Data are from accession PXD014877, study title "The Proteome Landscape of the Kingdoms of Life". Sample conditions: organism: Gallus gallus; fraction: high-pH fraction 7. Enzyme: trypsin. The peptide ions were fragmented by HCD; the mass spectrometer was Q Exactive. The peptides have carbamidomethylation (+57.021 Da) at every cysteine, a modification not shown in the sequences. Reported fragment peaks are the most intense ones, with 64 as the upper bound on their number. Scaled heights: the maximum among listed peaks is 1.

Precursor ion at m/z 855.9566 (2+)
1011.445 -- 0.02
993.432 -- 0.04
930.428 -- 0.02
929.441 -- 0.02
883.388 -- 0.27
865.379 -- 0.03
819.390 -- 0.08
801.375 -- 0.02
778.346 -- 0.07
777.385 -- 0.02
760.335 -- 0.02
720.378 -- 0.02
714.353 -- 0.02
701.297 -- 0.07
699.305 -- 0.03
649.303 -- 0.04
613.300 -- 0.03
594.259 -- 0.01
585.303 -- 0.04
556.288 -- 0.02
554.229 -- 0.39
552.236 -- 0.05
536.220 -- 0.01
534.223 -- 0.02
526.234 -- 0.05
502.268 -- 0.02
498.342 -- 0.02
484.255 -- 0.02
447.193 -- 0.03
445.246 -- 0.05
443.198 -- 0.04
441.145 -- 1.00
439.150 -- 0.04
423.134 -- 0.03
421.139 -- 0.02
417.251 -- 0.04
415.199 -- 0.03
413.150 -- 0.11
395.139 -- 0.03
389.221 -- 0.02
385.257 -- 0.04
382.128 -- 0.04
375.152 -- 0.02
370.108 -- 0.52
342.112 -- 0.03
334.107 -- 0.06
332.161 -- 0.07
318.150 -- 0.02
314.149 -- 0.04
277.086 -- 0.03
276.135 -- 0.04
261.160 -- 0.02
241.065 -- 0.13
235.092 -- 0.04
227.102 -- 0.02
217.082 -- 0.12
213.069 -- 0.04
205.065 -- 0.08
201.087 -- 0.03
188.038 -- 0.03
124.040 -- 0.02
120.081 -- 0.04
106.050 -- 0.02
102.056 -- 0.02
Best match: CVEDPESGLLLLPLR
Est. probability: 60%
Competing matches: none found
Peak assignments:
1011.445 -- 0.02 = n/a
993.432 -- 0.04 = n/a
930.428 -- 0.02 = n/a
929.441 -- 0.02 = n/a
883.388 -- 0.27 = n/a
865.379 -- 0.03 = n/a
819.390 -- 0.08 = n/a
801.375 -- 0.02 = n/a
778.346 -- 0.07 = n/a
777.385 -- 0.02 = n/a
760.335 -- 0.02 = n/a
720.378 -- 0.02 = n/a
714.353 -- 0.02 = n/a
701.297 -- 0.07 = n/a
699.305 -- 0.03 = n/a
649.303 -- 0.04 = n/a
613.300 -- 0.03 = n/a
594.259 -- 0.01 = n/a
585.303 -- 0.04 = n/a
556.288 -- 0.02 = n/a
554.229 -- 0.39 = n/a
552.236 -- 0.05 = n/a
536.220 -- 0.01 = n/a
534.223 -- 0.02 = n/a
526.234 -- 0.05 = n/a
502.268 -- 0.02 = n/a
498.342 -- 0.02 = y4+
484.255 -- 0.02 = n/a
447.193 -- 0.03 = n/a
445.246 -- 0.05 = n/a
443.198 -- 0.04 = n/a
441.145 -- 1.00 = n/a
439.150 -- 0.04 = n/a
423.134 -- 0.03 = n/a
421.139 -- 0.02 = n/a
417.251 -- 0.04 = n/a
415.199 -- 0.03 = n/a
413.150 -- 0.11 = n/a
395.139 -- 0.03 = n/a
389.221 -- 0.02 = n/a
385.257 -- 0.04 = y3+
382.128 -- 0.04 = n/a
375.152 -- 0.02 = n/a
370.108 -- 0.52 = n/a
342.112 -- 0.03 = n/a
334.107 -- 0.06 = n/a
332.161 -- 0.07 = n/a
318.150 -- 0.02 = n/a
314.149 -- 0.04 = n/a
277.086 -- 0.03 = n/a
276.135 -- 0.04 = n/a
261.160 -- 0.02 = n/a
241.065 -- 0.13 = n/a
235.092 -- 0.04 = n/a
227.102 -- 0.02 = n/a
217.082 -- 0.12 = n/a
213.069 -- 0.04 = n/a
205.065 -- 0.08 = n/a
201.087 -- 0.03 = n/a
188.038 -- 0.03 = n/a
124.040 -- 0.02 = n/a
120.081 -- 0.04 = n/a
106.050 -- 0.02 = n/a
102.056 -- 0.02 = Imm-E